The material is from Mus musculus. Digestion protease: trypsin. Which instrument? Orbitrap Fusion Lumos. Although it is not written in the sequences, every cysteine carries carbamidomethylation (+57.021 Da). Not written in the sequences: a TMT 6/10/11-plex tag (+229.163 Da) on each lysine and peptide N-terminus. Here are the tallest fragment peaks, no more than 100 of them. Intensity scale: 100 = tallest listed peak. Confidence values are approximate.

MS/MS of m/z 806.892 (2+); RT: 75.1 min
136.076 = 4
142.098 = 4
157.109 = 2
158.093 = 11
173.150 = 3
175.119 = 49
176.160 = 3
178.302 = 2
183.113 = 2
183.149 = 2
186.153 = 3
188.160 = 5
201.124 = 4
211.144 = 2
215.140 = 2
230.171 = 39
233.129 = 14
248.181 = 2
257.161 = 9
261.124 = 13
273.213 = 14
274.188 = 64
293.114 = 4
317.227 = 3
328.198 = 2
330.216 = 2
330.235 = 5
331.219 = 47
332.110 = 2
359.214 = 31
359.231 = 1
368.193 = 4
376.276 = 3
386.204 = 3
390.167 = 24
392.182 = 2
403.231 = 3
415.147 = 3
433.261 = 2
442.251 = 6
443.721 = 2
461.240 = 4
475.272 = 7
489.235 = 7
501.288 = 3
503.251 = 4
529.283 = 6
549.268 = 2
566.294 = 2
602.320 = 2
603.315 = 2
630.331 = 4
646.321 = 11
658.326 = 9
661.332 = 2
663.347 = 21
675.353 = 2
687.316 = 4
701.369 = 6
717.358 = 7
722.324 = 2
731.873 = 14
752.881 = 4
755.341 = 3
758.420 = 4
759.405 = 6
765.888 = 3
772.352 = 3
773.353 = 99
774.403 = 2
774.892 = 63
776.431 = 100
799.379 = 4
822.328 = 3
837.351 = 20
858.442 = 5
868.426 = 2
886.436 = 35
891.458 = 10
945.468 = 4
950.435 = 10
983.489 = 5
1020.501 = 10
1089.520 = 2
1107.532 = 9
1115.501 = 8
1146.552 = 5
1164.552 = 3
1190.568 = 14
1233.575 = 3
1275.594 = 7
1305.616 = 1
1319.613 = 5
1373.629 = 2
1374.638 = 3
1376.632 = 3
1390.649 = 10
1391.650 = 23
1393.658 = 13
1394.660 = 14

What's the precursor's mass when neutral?
Subtract 1.00728 from the m/z and multiply the result by 2: 1611.769 Da.

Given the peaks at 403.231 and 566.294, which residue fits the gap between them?
Spacing 163.063 -> tyrosine (Y), residue mass 163.063.

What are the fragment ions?
m/z 175.119: y1 +R
m/z 274.188: y2 +V
m/z 403.231: y3 +E
m/z 566.294: y4 +Y
m/z 663.347: y5 +P
m/z 776.431: y6 +L
m/z 891.458: y7 +D
m/z 1020.501: y8 +E
m/z 1107.532: y9 +S
m/z 359.214: b1 +E
m/z 722.324: b4 +M[Oxidation]SE
m/z 837.351: b5 +D
m/z 950.435: b6 +L
m/z 157.109: y1-H2O
m/z 158.093: y1-NH3
m/z 257.161: y2-NH3
m/z 386.204: y3-NH3
m/z 549.268: y4-NH3
m/z 646.321: y5-NH3
m/z 758.420: y6-H2O
m/z 759.405: y6-NH3
m/z 1089.520: y9-H2O
m/z 1190.568: y10-CH4SO
m/z 442.251: b2-CH4SO
m/z 529.283: b3-CH4SO
m/z 658.326: b4-CH4SO
m/z 773.353: b5-CH4SO
m/z 886.436: b6-CH4SO
m/z 983.489: b7-CH4SO
m/z 1146.552: b8-CH4SO
m/z 1275.594: b9-CH4SO
m/z 331.219: a1
m/z 774.892: prec-CH4SO(2+)
m/z 183.149: internal LP-CO
m/z 211.144: internal LP
m/z 233.129: internal PY-CO
m/z 261.124: internal PY
m/z 293.114: internal YE
m/z 332.110: internal SED
m/z 390.167: internal PYE
m/z 392.182: internal YEV
m/z 489.235: internal DLPY
m/z 503.251: internal LPYE
m/z 136.076: imm Y
m/z 230.171: tag ion

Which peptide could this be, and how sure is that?
EM[Oxidation]SEDLPYEVR - very high, 99%

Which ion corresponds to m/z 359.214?
The m/z 359.214 peak is b1, meaning the first residue (E), charge 1+.